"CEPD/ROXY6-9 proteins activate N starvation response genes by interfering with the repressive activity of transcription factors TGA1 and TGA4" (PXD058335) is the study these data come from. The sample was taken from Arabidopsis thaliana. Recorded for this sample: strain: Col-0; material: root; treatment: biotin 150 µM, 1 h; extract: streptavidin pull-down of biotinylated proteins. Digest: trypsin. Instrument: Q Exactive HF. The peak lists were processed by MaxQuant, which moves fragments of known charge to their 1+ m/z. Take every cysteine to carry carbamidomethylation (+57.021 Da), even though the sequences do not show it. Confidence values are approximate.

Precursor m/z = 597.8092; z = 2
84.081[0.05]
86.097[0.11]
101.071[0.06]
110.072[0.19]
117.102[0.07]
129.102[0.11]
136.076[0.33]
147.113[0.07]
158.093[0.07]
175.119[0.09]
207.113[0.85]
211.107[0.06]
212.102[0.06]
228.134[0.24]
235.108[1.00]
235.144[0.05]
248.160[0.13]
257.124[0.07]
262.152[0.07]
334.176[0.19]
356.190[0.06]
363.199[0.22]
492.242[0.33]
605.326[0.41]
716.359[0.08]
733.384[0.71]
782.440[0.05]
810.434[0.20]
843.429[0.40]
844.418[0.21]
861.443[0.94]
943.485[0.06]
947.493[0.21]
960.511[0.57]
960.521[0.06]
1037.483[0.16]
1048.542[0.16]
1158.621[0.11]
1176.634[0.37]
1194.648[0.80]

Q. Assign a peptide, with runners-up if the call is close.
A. AYVQQLETSR
Assignment confidence: very strong

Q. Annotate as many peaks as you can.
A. y1 +R at 175.119; y2 +S at 262.152; y3 +T at 363.199; y4 +E at 492.242; y5 +L at 605.326; y6 +Q at 733.384; y7 +Q at 861.443; y8 +V at 960.511; b2 +AY at 235.108; b3 +V at 334.176; y1-NH3 at 158.093; y6-NH3 at 716.359; y7-H2O at 843.429; y7-NH3 at 844.418; y8-NH3 at 943.485; a2 at 207.113; int VQ at 228.134; int QQ at 257.124; int VQQ at 356.190; imm(L/I) at 86.097; imm(Q) at 101.071; imm(Y) at 136.076

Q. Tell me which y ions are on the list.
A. y1, y2, y3, y4, y5, y6, y7 and y8.

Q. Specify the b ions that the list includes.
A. b2 and b3.

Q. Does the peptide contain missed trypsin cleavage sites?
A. None.